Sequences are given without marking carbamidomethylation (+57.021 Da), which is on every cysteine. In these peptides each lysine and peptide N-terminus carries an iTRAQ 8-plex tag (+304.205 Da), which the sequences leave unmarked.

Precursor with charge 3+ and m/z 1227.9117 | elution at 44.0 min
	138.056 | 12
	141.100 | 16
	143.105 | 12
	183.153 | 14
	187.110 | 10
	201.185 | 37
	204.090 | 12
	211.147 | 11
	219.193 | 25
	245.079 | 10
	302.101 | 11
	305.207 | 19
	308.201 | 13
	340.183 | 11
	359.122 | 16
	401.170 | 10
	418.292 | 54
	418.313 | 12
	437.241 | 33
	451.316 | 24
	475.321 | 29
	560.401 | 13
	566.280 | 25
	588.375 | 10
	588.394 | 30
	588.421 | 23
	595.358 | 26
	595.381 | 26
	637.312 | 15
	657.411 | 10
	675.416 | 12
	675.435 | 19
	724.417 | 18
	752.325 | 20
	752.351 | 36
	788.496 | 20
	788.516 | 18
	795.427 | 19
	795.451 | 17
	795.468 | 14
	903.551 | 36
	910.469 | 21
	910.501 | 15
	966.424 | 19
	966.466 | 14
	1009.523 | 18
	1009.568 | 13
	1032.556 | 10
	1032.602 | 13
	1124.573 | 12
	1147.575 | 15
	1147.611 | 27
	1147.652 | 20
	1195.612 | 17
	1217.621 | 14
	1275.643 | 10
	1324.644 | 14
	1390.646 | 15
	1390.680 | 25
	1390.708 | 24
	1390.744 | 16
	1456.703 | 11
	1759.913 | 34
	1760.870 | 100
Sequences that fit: {"LGLSIDEDAGDVDADMPPLEEADVDAEGSK": 0.99}
Modified residues: only the fixed ones
Mass error: -15.7 ppm
Intensity explained: 48%
Cleavages seen: 18 of 29
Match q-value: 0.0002
Protein: Histidine kinase/HSP90-like ATPase domain-containing protein (Ahy_B01g052015, A0A445AND8)
Organism: Arachis hypogaea
Precursor neutral mass: 3680.713 Da
Assigned peaks: 245.079 [internal DE]; 359.122 [internal DAGD]; 401.170 [internal DVDA]; 418.292 [b(1)]; 437.241 [internal PPLE]; 451.316 [y(1)]; 475.321 [b(2)]; 560.401 [a(3)]; 566.280 [internal PPLEE]; 588.394 [b(3)]; 595.381 [y(3)]; 657.411 [b(4)-H2O]; 675.435 [b(4)]; 724.417 [y(4)]; 788.516 [b(5)]; 795.451 [y(5)]; 903.551 [b(6)]; 910.469 [y(6)]; 1032.602 [b(7)]; 1124.573 [y(8)]; 1147.611 [b(8)]; 1195.612 [y(9)]; 1324.644 [y(10)]; 1390.708 [b(11)]; 1760.870 [y(14)]

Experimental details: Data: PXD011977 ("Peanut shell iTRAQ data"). This sample is of Arachis hypogaea origin. Digestion enzyme: trypsin. The mass spectrometer was TripleTOF 5600.